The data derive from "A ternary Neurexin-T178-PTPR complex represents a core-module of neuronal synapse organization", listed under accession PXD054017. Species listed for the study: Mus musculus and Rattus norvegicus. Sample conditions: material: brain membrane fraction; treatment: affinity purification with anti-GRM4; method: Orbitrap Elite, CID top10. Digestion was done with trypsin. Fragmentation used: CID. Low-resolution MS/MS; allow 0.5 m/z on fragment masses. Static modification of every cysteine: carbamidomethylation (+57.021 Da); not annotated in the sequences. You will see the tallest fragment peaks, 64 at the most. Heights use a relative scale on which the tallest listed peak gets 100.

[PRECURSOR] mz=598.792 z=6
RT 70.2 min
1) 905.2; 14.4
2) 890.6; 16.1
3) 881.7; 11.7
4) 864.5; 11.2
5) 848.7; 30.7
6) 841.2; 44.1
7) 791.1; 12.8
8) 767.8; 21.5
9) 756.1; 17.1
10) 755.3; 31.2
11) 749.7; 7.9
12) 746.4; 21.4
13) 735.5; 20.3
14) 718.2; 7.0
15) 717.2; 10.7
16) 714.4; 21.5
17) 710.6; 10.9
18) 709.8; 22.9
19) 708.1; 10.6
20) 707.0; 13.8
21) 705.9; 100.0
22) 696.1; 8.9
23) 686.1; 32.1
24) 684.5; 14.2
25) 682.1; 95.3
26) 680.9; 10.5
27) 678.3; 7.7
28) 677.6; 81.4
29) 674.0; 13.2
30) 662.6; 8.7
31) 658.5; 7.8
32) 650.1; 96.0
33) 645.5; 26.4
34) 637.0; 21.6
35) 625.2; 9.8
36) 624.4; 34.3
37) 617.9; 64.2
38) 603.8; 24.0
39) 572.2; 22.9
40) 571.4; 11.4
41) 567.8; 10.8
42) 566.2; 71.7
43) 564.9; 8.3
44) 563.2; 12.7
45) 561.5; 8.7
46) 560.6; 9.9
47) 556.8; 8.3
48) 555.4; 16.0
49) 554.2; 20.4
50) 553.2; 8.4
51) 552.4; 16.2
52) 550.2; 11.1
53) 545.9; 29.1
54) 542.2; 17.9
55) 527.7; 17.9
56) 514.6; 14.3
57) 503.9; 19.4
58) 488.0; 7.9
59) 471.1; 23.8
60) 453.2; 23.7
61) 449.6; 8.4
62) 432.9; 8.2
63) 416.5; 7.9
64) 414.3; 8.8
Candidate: IGQDSAYEQEGKVQFVIDAVYAM(ox)GHALHAMHR (prob. 65%); alternatively IGQDSAYEQEGKVQFVIDAVYAMGHALHAM(ox)HR (prob. 25%)
The site of the modification is ambiguous.
Precursor neutral mass: 3586.708 Da
Peak identities for the first candidate:
414.3 b4
554.2 b6-H2O
572.2 b6
624.4 y11^2
686.1 y18^3
705.9 y12^2
841.2 b15^2
848.7 y15^2
890.6 b16^2
905.2 y16^2